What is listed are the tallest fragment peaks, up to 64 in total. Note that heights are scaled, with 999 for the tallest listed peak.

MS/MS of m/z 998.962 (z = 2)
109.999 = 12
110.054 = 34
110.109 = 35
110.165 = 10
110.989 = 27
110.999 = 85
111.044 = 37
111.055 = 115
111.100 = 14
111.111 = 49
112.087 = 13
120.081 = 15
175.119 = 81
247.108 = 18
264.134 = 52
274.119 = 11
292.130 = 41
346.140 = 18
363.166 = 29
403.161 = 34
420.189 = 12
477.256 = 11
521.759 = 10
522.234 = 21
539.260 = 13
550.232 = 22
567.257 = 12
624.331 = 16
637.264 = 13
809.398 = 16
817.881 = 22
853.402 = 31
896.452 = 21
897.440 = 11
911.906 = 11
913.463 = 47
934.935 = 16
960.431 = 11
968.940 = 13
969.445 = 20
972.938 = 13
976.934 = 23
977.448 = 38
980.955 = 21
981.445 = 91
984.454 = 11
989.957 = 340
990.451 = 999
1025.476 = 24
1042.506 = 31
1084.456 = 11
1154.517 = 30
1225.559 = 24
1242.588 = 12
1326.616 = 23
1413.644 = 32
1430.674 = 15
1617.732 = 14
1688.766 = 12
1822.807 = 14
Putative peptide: QYAGFSTAEESNAFYRR, probability 0.99
Modifications: none
Formula: C88H125N25O29
Calculated mass: 1995.9075 Da
Intensity explained: 74%
Cleavages seen: 9 of 16
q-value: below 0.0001
Protein match: methylmalonyl-CoA mutase (Amuc_1983, B2UNS8)
Residues: 79-95
Taxon: Akkermansia muciniphila
Observed mass: 1995.909 Da
Residues the ladder does not order: S6-T7, A8-E9, S11-R16
What each peak is: y1 (175.119), y7 (913.463), y8 (1042.506), y8 2+ (521.759), y10 (1242.588), y12 (1430.674), y14 2+ (817.881), y15 2+ (853.402), y16 2+ (934.935), b2 (292.130), b3 (363.166), b4 (420.189), b5 (567.257), b10 (1084.456), b16 (1822.807), b16 2+ (911.906), y3-NH3 (477.256), y4-NH3 (624.331), y8-NH3 (1025.476), y9-NH3 (1154.517), y10-NH3 (1225.559), y11-NH3 (1326.616), y12-NH3 (1413.644), y14-NH3 (1617.732), y15-NH3 (1688.766), b2-H2O (274.119), b3-NH3 (346.140), b4-NH3 (403.161), b5-NH3 (550.232), b6-NH3 (637.264), a2 (264.134), a5 (539.260), prec-H2O 2+ (989.957), prec-NH3 2+ (990.451), R-NH3 immonium (112.087), F immonium (120.081)

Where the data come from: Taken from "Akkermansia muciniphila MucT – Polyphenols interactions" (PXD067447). organism=Akkermansia muciniphila ATCC BAA-835. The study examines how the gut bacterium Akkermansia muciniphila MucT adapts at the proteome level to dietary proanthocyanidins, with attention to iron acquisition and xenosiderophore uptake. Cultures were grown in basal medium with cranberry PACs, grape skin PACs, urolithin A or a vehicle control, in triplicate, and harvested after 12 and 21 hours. The sample: strain: MucT (ATCC BAA-835); material: cells; medium: basal medium; treatment: vehicle control; time: 21 h. The proteins had been digested by trypsin. MS/MS on Orbitrap Exploris 480, fragmentation by HCD.